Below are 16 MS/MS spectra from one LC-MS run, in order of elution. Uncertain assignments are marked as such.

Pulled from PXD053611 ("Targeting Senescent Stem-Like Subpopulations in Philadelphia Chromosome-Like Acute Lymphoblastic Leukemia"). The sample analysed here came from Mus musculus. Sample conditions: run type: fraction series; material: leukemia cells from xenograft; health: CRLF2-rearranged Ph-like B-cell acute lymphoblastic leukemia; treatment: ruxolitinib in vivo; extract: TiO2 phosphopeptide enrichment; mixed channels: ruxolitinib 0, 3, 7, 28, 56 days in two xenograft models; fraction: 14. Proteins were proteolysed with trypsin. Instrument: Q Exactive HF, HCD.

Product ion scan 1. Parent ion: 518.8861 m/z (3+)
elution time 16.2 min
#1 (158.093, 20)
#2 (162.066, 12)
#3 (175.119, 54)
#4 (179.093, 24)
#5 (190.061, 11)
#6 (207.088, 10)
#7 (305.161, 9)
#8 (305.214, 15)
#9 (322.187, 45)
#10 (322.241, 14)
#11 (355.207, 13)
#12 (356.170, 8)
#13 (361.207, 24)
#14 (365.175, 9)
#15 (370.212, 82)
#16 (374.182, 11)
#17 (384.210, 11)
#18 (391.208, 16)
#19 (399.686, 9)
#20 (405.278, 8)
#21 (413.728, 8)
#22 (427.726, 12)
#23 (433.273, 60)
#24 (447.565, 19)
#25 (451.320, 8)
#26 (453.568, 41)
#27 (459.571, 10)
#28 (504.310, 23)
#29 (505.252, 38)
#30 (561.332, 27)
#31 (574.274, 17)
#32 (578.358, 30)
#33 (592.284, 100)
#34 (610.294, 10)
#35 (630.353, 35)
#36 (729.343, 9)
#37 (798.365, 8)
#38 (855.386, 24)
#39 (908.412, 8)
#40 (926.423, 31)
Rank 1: (+304.21)-QAGS(+79.97)HSNS(+79.97)FR
Reliability: near certain
Other possibilities: none in contention
Chemical formula: C52[13C]7H94N18[15N]2O25P2 | Calculated mass: 1553.6350 Da | Backbone bonds with an ion: 5 of 9 | Source protein: Receptor-type tyrosine-protein phosphatase alpha (Ptpra, P18052) | Protein positions: 173-182
Assigned peaks: 592.28 = y5-H3PO4+ | 433.27 = b1+ | 175.12 = y1+ | 322.19 = y2+ | 505.25 = y4-H3PO4+ | 630.35 = b4-H3PO4+ | 561.33 = b3+ | 504.31 = b2+ | 158.09 = y1-NH3+ | 391.21 = y3-H3PO4+ | 305.21 = intact tag | 427.73 = b6-H3PO4++ | 384.21 = b5-H3PO4++ | 365.18 = y6-H3PO4++ | 729.34 = y6-H3PO4+ | 305.16 = y2-NH3+ | 405.28 = a1+

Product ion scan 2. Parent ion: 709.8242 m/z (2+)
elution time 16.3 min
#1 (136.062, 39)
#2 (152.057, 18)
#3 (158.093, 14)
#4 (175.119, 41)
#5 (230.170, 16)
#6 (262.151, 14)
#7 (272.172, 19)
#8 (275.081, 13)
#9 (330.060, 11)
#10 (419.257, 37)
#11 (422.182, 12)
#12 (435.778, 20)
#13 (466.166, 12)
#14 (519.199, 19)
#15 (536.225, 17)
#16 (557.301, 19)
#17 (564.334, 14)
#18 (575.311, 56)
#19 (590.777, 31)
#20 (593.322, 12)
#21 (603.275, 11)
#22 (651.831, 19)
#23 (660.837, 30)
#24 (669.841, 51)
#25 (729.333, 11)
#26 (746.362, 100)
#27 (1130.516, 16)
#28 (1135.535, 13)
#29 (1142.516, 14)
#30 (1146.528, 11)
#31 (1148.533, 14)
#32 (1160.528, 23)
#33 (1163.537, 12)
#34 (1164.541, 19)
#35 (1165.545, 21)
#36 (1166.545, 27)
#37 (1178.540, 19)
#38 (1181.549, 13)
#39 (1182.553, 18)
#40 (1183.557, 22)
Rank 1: (+304.21)-NSS(+79.97)PLNC(+57.02)SR
Reliability: very likely
Other possibilities: (+304.21)-NS(+79.97)SPLNC(+57.02)SR (long shot)
Too few site-determining ions to place the modification firmly.
Chemical formula: C47[13C]7H93N16[15N]2O22PS | Calculated mass: 1417.6346 Da | Backbone bonds with an ion: 6 of 8 | Source protein: ETS-related transcription factor Elf-2 (Elf2, Q9JHC9) | Protein positions: 342-350
Assigned peaks (first sequence): 746.36 = y6+ | 575.31 = b3-H3PO4+ | 175.12 = y1+ | 419.26 = b1+ | 660.84 = p-H3PO4++ | 519.20 = y4-NH3+ | 536.23 = y4+ | 158.09 = y1-NH3+ | 262.15 = y2+ | 422.18 = y3+ | 729.33 = y6-NH3+

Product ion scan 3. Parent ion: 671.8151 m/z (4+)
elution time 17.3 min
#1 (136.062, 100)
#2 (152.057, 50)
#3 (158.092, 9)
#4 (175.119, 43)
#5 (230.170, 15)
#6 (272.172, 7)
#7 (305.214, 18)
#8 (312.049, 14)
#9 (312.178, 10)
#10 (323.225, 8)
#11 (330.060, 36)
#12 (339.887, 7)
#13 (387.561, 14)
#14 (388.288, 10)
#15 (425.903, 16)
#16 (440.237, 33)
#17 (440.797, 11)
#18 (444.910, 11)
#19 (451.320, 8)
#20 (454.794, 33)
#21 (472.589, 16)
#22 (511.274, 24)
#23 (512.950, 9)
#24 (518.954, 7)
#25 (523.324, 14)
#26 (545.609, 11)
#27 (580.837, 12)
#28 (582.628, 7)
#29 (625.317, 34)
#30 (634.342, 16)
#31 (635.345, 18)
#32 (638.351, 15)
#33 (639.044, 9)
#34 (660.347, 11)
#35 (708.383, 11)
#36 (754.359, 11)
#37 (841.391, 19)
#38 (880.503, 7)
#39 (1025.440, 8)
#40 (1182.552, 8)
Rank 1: (+304.21)-GNK(+304.21)HDDGT(+79.97)QSDSENAGAHR
Reliability: toss-up
Other possibilities: (+304.21)-GNK(+304.21)HDDGTQS(+79.97)DSENAGAHR (toss-up)
Too few site-determining ions to place the modification firmly.
Source protein: Centrosomal protein of 170 kDa (Cep170, Q6A065) | Protein positions: 369-387
Assigned peaks (first sequence): 175.12 = y1+ | 625.32 = y6+ | 454.79 = b3++ | 440.24 = y4+ | 511.27 = y5+ | 841.39 = y8+ | 305.21 = intact tag | 425.90 = b6+++ | 638.35 = b6++ | 523.32 = b4++ | 387.56 = b5+++ | 580.84 = b5++ | 754.36 = y7+ | 444.91 = b7+++ | 708.38 = b8-H3PO4++ | 312.18 = y2+ | 158.09 = y1-NH3+ | 1025.44 = y10-H2O+

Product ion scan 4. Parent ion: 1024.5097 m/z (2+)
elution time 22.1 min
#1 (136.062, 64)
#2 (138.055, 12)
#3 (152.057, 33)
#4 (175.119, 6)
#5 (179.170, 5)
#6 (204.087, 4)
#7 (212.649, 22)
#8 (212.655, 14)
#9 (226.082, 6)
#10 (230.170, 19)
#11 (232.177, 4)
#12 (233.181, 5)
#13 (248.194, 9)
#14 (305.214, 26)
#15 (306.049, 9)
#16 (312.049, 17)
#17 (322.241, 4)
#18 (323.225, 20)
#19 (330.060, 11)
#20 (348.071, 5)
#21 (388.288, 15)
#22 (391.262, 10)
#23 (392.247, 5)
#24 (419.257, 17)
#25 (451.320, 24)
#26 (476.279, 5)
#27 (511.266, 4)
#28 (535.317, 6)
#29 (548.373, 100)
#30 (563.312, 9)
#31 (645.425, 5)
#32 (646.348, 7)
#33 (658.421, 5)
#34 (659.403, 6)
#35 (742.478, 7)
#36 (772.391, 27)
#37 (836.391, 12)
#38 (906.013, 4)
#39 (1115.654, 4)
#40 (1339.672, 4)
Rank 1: (+304.21)-NGSM(+15.99)GS(+79.97)PVNQQPK(+304.21)
Reliability: near certain
Other possibilities: none in contention
Chemical formula: C70[13C]14H141N20[15N]4O30PS | Calculated mass: 2047.0055 Da | Backbone bonds with an ion: 5 of 12 | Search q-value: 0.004 | Source protein: Protein FAM219A (Fam219a, Q9D772) | Protein positions: 39-51
Assigned peaks: 548.37 = y2+ | 305.21 = intact tag | 451.32 = y1+ | 419.26 = b1+ | 836.39 = b6-H3PO4+ | 391.26 = a1+ | 563.31 = b3+ | 646.35 = b4-CH4SO+ | 659.40 = y3-NH3+ | 535.32 = a3+ | 658.42 = y3-H2O+ | 476.28 = b2+

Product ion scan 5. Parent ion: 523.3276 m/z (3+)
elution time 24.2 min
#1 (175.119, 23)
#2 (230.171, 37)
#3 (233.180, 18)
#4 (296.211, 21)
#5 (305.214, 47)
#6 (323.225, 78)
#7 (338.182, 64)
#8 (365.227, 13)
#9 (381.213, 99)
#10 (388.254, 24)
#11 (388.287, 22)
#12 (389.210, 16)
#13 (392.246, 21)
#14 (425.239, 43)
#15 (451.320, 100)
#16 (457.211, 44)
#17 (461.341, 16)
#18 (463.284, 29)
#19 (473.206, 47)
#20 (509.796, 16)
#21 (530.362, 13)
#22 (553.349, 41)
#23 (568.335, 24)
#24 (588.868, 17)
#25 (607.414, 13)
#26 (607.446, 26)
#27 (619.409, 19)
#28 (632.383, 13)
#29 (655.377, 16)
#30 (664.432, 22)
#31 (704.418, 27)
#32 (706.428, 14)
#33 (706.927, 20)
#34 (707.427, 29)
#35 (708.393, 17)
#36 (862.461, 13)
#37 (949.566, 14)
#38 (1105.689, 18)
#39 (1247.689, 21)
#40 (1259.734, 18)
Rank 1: (+304.21)-SATVQINVK(+304.21)
Reliability: long shot
Other possibilities: none in contention
Assigned peaks: 451.32 = y1+ | 305.21 = intact tag | 553.35 = y7++ | 463.28 = b2+ | 664.43 = y3+ | 392.25 = b1+ | 1105.69 = y7+ | 588.87 = y8++

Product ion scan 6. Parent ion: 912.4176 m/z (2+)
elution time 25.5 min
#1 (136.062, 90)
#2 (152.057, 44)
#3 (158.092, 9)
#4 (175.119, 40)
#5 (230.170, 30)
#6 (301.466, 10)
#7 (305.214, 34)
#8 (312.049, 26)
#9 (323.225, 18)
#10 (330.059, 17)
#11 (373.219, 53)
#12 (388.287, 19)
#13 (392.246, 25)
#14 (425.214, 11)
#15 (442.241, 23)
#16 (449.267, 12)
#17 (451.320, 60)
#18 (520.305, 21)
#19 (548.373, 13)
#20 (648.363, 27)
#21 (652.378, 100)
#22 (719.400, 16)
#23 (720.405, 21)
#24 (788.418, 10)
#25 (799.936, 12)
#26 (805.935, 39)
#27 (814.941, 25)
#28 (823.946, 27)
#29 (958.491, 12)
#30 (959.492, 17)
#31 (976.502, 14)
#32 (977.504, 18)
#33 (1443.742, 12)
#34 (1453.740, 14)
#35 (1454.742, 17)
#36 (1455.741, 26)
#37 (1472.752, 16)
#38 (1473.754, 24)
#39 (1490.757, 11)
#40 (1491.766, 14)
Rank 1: (+304.21)-SGAQASST(+79.97)PLS(+79.97)PTR
Reliability: toss-up
Other possibilities: (+304.21)-SGAQAS(+79.97)STPLS(+79.97)PTR (long shot); (+304.21)-SGAQASS(+79.97)TPLS(+79.97)PTR (long shot)
Too few site-determining ions to place the modification firmly.
Source protein: Prelamin-A/C (Lmna, P48678) | Protein positions: 12-25
Assigned peaks (first sequence): 652.38 = y6-H3PO4+ | 373.22 = y3+ | 175.12 = y1+ | 305.21 = intact tag | 648.36 = b4+ | 392.25 = b1+ | 442.24 = y4-H3PO4+ | 520.31 = b3+ | 977.50 = b8-H3PO4+ 13C | 719.40 = b5+ | 976.50 = b8-H3PO4+ | 449.27 = b2+ | 788.42 = b6-H2O+ | 158.09 = y1-NH3+

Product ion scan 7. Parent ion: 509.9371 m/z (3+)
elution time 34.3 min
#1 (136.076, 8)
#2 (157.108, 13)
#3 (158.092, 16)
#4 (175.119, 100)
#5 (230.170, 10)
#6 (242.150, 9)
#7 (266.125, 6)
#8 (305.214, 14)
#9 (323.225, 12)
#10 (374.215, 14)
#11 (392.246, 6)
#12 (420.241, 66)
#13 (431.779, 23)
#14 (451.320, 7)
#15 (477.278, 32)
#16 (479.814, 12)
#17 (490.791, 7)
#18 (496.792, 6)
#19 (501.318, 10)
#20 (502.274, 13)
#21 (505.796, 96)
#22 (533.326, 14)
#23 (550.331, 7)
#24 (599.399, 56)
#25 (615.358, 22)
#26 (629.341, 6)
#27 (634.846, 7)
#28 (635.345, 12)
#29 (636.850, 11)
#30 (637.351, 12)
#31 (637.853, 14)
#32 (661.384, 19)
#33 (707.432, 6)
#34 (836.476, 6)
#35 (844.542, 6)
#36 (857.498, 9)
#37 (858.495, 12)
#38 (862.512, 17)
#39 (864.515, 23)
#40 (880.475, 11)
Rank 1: (+304.21)-DLGS(+79.97)RLQAQR
Reliability: very likely
Other possibilities: none in contention
Chemical formula: C54[13C]7H108N19[15N]2O22P | Calculated mass: 1526.7891 Da | Backbone bonds with an ion: 6 of 9 | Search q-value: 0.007 | Source protein: DDRGK domain-containing protein 1 (Ddrgk1, Q80WW9) | Protein positions: 70-79
Assigned peaks: 175.12 = y1+ | 505.80 = y9-H3PO4++ | 420.24 = b1+ | 477.28 = p-H3PO4+++ | 615.36 = y5+ | 158.09 = y1-NH3+ | 533.33 = b2+ | 305.21 = intact tag | 374.22 = y3+ | 157.11 = y1-H2O+ | 502.27 = y4+ | 242.15 = internal LQ | 392.25 = a1+

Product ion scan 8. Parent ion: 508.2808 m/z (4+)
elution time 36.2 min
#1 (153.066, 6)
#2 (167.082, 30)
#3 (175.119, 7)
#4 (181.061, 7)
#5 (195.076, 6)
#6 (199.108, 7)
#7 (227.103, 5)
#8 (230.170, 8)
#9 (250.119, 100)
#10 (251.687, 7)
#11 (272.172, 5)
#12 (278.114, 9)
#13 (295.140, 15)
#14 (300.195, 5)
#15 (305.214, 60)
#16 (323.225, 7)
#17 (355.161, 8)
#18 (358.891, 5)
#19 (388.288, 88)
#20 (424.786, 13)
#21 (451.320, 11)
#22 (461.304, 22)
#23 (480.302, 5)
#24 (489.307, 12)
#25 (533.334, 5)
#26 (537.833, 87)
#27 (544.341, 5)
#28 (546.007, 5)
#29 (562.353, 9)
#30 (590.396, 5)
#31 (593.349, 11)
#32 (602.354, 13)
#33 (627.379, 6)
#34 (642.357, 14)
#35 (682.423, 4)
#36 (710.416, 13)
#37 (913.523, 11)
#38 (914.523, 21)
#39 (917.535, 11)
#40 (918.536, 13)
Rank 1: no reliable match

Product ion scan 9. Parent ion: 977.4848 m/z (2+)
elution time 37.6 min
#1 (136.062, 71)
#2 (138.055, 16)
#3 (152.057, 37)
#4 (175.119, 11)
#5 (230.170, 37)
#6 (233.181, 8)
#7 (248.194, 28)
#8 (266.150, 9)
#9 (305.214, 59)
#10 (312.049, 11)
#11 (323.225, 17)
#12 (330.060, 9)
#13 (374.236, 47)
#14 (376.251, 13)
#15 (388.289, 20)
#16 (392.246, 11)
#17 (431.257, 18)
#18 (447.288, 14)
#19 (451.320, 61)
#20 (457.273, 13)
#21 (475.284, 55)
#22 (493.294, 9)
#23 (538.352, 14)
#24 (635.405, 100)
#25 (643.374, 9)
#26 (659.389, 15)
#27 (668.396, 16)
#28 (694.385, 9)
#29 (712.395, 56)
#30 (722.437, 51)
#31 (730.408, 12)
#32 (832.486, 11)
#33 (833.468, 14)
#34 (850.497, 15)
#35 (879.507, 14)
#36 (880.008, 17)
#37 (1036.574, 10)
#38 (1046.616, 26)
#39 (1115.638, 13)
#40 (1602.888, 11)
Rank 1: (+304.21)-ST(+79.97)PAS(+79.97)PVQSPSK(+304.21)
Reliability: very likely
Other possibilities: (+304.21)-S(+79.97)TPAS(+79.97)PVQSPSK(+304.21) (long shot)
Too few site-determining ions to place the modification firmly.
Chemical formula: C66[13C]14H136N16[15N]4O31P2 | Calculated mass: 1952.9507 Da | Backbone bonds with an ion: 8 of 11 | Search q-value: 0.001 | Source protein: Beta-adducin (Add2, Q9QYB8) | Protein positions: 598-609
Assigned peaks (first sequence): 635.41 = y3+ | 451.32 = y1+ | 305.21 = intact tag | 475.28 = y6++ | 722.44 = y4+ | 1046.62 = y7+ | 850.50 = y5+ | 538.35 = y2+ | 833.47 = y5-NH3+ | 1115.64 = y8-H3PO4+ | 392.25 = b1+ | 832.49 = y5-H2O+ | 643.37 = b4-H3PO4+

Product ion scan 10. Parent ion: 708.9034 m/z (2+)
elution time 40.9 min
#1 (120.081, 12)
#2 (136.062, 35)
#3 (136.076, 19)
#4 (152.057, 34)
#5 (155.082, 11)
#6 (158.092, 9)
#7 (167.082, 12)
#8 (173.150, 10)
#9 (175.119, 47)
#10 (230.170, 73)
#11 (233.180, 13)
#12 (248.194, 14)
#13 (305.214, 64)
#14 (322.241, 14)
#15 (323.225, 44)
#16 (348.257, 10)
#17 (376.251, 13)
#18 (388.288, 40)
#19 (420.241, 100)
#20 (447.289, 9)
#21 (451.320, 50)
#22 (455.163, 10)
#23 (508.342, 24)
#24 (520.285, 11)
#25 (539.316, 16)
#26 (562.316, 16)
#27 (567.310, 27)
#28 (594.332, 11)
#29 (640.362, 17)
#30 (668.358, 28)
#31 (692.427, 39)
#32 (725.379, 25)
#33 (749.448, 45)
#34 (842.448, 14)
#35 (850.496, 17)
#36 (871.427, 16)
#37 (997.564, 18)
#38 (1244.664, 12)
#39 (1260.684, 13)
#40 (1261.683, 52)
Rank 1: (+304.21)-DFTGPSGK(+304.21)
Reliability: near certain
Other possibilities: none in contention
Chemical formula: C51[13C]14H103N11[15N]4O19 | Calculated mass: 1415.7906 Da | Backbone bonds with an ion: 6 of 7 | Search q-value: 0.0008 | Source protein: EMILIN-1 (Emilin1, Q99K41) | Protein positions: 812-819
Assigned peaks: 420.24 = b1+ | 305.21 = intact tag | 451.32 = y1+ | 749.45 = y5+ | 692.43 = y4+ | 668.36 = b3+ | 567.31 = b2+ | 725.38 = b4+ | 508.34 = y2+ | 997.56 = y7+ | 850.50 = y6+ | 640.36 = a3+ | 539.32 = a2+ | 120.08 = immonium F | 155.08 = internal GP

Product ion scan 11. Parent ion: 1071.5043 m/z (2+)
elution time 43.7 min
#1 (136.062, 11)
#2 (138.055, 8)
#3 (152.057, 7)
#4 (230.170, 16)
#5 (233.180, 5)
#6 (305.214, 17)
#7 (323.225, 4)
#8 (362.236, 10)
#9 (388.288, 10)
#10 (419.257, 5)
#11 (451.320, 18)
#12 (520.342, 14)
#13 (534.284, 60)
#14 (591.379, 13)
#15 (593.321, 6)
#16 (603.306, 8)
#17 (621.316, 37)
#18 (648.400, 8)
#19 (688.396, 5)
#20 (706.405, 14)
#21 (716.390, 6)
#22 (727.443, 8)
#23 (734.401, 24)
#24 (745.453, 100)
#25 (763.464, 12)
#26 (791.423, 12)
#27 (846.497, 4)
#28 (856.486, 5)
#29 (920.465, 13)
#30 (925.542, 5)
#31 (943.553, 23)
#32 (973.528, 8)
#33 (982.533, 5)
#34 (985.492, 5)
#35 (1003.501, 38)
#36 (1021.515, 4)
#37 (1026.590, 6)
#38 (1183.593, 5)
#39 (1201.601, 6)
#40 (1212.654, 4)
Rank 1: (+304.21)-GGDSIGET(+79.97)PTPGAS(+79.97)K(+304.21)
Reliability: very likely
Other possibilities: none in contention
Chemical formula: C72[13C]14H144N18[15N]4O36P2 | Calculated mass: 2140.9940 Da | Backbone bonds with an ion: 8 of 14 | Source protein: Splicing factor 3B subunit 1 (Sf3b1, Q99NB9) | Protein positions: 319-333
Assigned peaks: 745.45 = y5-H3PO4+ | 534.28 = b3+ | 1003.50 = b8-H3PO4+ | 621.32 = b4+ | 734.40 = b5+ | 943.55 = y7-H3PO4+ | 451.32 = y1+ | 305.21 = intact tag | 520.34 = y2-H3PO4+ | 706.41 = a5+ | 591.38 = y3-H3PO4+ | 920.47 = b7+ | 791.42 = b6+ | 362.24 = b1+ | 603.31 = b4-H2O+ | 648.40 = y4-H3PO4+ | 716.39 = b5-H2O+ | 1201.60 = b10-H3PO4+ | 593.32 = a4+ | 419.26 = b2+ | 846.50 = y6-H3PO4+

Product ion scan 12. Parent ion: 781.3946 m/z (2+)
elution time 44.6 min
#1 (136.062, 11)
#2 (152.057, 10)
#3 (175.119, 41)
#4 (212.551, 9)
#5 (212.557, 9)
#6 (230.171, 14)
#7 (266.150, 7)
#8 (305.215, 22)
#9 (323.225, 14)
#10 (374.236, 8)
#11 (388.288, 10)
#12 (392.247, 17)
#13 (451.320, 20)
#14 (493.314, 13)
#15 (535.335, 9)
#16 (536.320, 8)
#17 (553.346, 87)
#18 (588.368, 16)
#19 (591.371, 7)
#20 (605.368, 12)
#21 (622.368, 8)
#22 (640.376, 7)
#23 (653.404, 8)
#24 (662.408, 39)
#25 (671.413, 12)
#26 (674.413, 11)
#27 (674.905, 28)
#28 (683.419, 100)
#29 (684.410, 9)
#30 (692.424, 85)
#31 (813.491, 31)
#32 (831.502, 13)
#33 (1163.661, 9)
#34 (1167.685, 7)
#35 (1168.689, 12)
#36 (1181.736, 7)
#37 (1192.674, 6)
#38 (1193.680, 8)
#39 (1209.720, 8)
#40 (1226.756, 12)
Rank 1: (+304.21)-SLT(+79.97)RS(+79.97)PPAIR
Reliability: very likely
Other possibilities: (+304.21)-S(+79.97)LTRS(+79.97)PPAIR (long shot)
Too few site-determining ions to place the modification firmly.
Chemical formula: C55[13C]7H111N17[15N]2O23P2 | Calculated mass: 1560.7751 Da | Backbone bonds with an ion: 3 of 9 | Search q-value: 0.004 | Source protein: Serine/arginine repetitive matrix protein 2 (Srrm2, Q8BTI8) | Protein positions: 2019-2028
Assigned peaks (first sequence): 553.35 = y5+ | 175.12 = y1+ | 305.22 = intact tag | 392.25 = b1+ | 588.37 = b3-H3PO4+ | 622.37 = y6-H3PO4+ | 536.32 = y5-NH3+ | 266.15 = internal PPA

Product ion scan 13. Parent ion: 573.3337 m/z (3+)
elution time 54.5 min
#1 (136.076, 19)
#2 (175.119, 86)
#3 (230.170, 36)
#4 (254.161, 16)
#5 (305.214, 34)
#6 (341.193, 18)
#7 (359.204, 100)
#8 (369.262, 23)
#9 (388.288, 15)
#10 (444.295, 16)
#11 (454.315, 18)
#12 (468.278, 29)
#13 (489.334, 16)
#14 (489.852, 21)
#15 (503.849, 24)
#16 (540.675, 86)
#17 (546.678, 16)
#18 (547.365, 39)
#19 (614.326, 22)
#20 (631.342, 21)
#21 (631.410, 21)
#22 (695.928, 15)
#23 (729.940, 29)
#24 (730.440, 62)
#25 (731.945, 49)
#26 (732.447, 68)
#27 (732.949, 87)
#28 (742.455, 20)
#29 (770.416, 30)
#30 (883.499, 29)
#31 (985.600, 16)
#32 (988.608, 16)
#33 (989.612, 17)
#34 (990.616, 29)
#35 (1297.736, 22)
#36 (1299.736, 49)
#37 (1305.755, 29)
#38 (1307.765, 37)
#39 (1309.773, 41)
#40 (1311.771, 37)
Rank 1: (+304.21)-K(+304.21)LGVSVS(+79.97)PSR
Reliability: near certain
Other possibilities: none in contention
Chemical formula: C60[13C]14H131N16[15N]4O23P | Calculated mass: 1716.9785 Da | Backbone bonds with an ion: 6 of 9 | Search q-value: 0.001 | Source protein: Zinc finger CCCH domain-containing protein 18 (Zc3h18, Q0P678) | Protein positions: 524-533
Assigned peaks: 359.20 = y3+ | 540.68 = p-H3PO4+++ | 175.12 = y1+ | 547.37 = b5++ | 305.21 = intact tag | 770.42 = y8-H3PO4+ | 883.50 = y9-H3PO4+ | 503.85 = b4++ | 369.26 = b1++ | 614.33 = y6-H3PO4+ | 631.41 = b7-H3PO4++ | 341.19 = y3-H2O+ | 454.32 = b3++

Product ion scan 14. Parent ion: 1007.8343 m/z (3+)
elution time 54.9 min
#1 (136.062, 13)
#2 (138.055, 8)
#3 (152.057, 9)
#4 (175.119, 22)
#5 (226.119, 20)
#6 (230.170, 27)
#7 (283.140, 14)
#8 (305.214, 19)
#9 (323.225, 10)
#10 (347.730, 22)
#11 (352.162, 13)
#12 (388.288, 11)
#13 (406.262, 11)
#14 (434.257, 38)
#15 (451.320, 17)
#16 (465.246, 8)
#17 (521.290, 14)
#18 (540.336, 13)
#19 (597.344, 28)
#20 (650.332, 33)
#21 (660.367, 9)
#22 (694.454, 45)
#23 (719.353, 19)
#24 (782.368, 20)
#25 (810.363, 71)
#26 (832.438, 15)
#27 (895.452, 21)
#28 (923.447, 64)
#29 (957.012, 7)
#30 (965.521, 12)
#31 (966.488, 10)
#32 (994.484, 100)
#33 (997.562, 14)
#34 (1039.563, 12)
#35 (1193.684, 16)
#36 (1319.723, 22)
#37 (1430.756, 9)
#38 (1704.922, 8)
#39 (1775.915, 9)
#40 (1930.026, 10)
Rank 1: (+304.21)-ESEC(+57.02)LAPQGSLQGS(+79.97)PVSTDSK(+304.21)R
Reliability: near certain
Other possibilities: none in contention
Chemical formula: C110[13C]14H208N31[15N]4O47PS | Calculated mass: 3020.4771 Da | Backbone bonds with an ion: 10 of 21 | Source protein: Cell division cycle-associated protein 2 (Cdca2, Q14B71) | Protein positions: 745-766
Assigned peaks: 994.48 = b6+ | 810.36 = b4+ | 923.45 = b5+ | 694.45 = y3+ | 434.26 = b1+ | 650.33 = b3+ | 597.34 = y8++ | 347.73 = y3++ | 1319.72 = y10-H3PO4+ | 175.12 = y1+ | 895.45 = a5+ | 226.12 = internal PQ | 782.37 = a4+ | 305.21 = intact tag | 1193.68 = y8+ | 521.29 = b2+ | 997.56 = y6+ | 283.14 = internal PQG | 965.52 = y16-H3PO4++ | 406.26 = a1+ | 1930.03 = y16-H3PO4+ | 966.49 = a6+ | 660.37 = y10-H3PO4++ | 1704.92 = y14-H3PO4+

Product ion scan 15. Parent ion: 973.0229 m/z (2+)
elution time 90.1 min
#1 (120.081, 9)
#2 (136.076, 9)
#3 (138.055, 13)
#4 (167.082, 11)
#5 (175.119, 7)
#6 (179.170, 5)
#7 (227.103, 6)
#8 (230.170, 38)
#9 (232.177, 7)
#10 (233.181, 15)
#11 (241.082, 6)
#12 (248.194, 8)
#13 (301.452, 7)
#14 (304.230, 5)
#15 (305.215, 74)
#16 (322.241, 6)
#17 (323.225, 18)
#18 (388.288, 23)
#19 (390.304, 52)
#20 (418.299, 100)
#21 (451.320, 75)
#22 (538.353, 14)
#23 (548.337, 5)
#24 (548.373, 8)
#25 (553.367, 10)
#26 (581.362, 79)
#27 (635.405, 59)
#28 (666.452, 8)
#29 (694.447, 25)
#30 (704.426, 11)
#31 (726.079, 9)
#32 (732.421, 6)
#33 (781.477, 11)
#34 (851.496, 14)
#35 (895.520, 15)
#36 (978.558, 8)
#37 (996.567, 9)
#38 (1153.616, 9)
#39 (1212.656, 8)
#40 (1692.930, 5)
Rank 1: (+304.21)-IYISNTFS(+79.97)PSK(+304.21)
Reliability: near certain
Other possibilities: none in contention
Chemical formula: C74[13C]14H140N15[15N]4O27P | Calculated mass: 1944.0255 Da | Backbone bonds with an ion: 9 of 10 | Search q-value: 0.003 | Source protein: SWI/SNF-related matrix-associated actin-dependent regulator of chromatin subfamily D member 2 (Smarcd2, Q99JR8) | Protein positions: 196-206
Assigned peaks: 418.30 = b1+ | 581.36 = b2+ | 451.32 = y1+ | 305.22 = intact tag | 635.41 = y3+ | 390.30 = a1+ | 694.45 = b3+ | 895.52 = b5+ | 851.50 = y5-H3PO4+ | 538.35 = y2+ | 704.43 = y4-H3PO4+ | 781.48 = b4+ | 553.37 = a2+ | 996.57 = b6+ | 1153.62 = y8-H3PO4+ | 120.08 = immonium F | 136.08 = immonium Y | 666.45 = a3+ | 978.56 = b6-H2O+ | 1212.66 = b8-H3PO4+

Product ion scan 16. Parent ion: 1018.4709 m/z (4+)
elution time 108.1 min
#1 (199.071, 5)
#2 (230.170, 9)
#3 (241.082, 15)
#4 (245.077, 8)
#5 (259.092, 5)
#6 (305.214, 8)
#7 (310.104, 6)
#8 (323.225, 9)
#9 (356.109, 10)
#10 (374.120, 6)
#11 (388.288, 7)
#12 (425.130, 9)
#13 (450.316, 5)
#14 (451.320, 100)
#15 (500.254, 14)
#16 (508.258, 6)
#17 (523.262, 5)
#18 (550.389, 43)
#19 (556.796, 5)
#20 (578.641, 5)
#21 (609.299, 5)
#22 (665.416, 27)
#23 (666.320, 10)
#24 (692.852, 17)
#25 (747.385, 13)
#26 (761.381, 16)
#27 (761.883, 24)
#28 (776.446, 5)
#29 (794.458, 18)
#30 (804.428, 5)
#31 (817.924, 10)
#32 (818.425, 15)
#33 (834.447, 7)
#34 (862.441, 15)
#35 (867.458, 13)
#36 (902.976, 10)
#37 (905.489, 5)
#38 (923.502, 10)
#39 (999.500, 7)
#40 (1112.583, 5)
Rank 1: no reliable match